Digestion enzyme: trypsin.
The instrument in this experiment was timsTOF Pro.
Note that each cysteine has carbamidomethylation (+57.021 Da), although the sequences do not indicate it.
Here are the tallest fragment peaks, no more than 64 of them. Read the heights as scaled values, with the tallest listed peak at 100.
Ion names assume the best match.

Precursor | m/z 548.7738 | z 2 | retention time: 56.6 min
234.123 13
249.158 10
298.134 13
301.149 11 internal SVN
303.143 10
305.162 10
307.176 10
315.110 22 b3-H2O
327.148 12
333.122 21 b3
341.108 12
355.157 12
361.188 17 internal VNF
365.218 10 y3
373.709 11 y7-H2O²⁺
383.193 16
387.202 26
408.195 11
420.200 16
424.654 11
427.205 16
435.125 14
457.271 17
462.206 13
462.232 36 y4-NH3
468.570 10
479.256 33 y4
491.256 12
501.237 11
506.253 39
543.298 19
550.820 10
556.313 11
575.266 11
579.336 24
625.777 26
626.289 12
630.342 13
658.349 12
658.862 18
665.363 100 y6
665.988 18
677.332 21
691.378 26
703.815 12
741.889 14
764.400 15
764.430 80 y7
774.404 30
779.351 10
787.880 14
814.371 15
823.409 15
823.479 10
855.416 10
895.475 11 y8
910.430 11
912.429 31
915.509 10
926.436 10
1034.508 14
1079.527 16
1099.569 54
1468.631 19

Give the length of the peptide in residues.
10 residues.

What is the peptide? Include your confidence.
NSMVSVNFAK (confidence 99%)

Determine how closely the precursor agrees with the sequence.
The deviation from the calculated m/z of 548.7764 is -4.8 ppm.